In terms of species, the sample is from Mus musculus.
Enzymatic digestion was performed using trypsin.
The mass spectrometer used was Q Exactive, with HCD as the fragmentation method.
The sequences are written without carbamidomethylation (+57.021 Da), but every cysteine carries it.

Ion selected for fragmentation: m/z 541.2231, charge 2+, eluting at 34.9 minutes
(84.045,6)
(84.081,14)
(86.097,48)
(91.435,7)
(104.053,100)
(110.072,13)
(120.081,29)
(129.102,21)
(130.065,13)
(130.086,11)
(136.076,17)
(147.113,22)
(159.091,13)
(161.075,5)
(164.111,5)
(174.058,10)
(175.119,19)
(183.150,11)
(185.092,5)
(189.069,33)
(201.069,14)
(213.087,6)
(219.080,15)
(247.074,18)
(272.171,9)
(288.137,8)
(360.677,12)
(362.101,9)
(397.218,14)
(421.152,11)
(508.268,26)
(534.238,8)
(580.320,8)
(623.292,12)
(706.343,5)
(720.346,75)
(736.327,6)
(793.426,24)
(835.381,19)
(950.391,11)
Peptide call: MDDPDFWR (99%)
Mods: none | Elemental formula: C48H64N12O15S | Monoisotopic mass: 1080.4335 Da | Precursor error: -1.7 ppm | Explained intensity: 50% | Bonds covered: 5 of 7 | Source protein: Ribosome biogenesis protein BOP1 (Bop1, P97452) | Organism: Mus musculus | Observed mass: 1080.432 Da
Annotation:
104.053  imm(M)
720.346  y5
120.081  imm(F)
508.268  y3
835.381  y6
175.119  y1
247.074  b2
219.080  a2
159.091  imm(W)
623.292  y4
360.677  y5++
362.101  b3
213.087  int DP
185.092  int DP-CO